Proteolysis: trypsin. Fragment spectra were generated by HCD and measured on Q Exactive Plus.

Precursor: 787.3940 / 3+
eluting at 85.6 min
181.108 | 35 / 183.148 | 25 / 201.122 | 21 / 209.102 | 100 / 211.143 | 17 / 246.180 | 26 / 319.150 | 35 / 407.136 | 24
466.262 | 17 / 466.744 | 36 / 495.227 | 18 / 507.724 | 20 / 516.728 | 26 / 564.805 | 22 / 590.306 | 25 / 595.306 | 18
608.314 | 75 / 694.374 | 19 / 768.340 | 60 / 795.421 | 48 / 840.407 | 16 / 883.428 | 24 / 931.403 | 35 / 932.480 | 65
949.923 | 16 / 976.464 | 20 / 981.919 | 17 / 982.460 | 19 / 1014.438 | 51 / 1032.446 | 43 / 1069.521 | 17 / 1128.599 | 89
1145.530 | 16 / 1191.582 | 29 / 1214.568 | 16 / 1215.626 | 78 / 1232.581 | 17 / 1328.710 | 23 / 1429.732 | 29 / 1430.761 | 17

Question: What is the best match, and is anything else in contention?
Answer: HAQGTIC(cam)YTISPVHTVEGYVK, confident

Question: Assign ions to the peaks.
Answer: a2 at 181.108 | internal-IS at 201.122 | b2 at 209.102 | y2 at 246.180 | b3-18 at 319.150 | y4 at 466.262 | y8^2 at 466.744 | b5 at 495.227 | b9-18^2 at 507.724 | b9^2 at 516.728 | y10^2 at 564.805 | b6-18 at 590.306 | y5 at 595.306 | b6 at 608.314 | y6 at 694.374 | b7 at 768.340 | y7 at 795.421 | b16^2 at 883.428 | b8 at 931.403 | y8 at 932.480 | b18^2 at 976.464 | b9-18 at 1014.438 | b9 at 1032.446 | y10 at 1128.599 | b10 at 1145.530 | b11-18 at 1214.568 | y11 at 1215.626 | b11 at 1232.581 | y12 at 1328.710

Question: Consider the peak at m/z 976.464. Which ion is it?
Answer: For m/z 976.464, the assignment is b18^2: the first 18 residues (HAQGTICYTISPVHTVEG), charge 2+.